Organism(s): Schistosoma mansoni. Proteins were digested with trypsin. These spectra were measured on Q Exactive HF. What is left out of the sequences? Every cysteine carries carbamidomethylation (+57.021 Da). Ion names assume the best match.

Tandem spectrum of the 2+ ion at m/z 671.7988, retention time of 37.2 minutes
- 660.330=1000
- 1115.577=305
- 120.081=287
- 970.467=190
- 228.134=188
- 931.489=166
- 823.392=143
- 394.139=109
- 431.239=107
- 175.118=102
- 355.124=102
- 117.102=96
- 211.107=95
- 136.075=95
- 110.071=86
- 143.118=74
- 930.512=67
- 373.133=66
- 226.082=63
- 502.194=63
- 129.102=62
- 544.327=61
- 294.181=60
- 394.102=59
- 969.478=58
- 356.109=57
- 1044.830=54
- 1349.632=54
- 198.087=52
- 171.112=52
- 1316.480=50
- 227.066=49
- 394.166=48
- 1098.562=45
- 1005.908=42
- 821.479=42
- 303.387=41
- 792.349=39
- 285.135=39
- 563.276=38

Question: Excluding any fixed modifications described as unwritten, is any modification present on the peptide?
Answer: No, nothing to report.

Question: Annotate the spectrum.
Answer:
- y1 +R, 175.118
- y5, 563.276
- y6 +P, 660.330
- y7 +Y, 823.392
- y8 +F, 970.467
- b3 +QDE, 373.133
- b2-H2O, 226.082
- b2-NH3, 227.066
- b3-H2O, 355.124
- b3-NH3, 356.109
- b4-H2O, 502.194
- imm. F, 120.081
- imm. Y, 136.075

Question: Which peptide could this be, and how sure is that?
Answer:
1) QDEFYPGTTER (99%)

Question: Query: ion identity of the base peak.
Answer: The signal at m/z 660.330 corresponds to y6, namely the last 6 residues (PGTTER), charge 1+.

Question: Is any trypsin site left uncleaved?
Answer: No, none.

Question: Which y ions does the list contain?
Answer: y1, y5, y6, y7 and y8.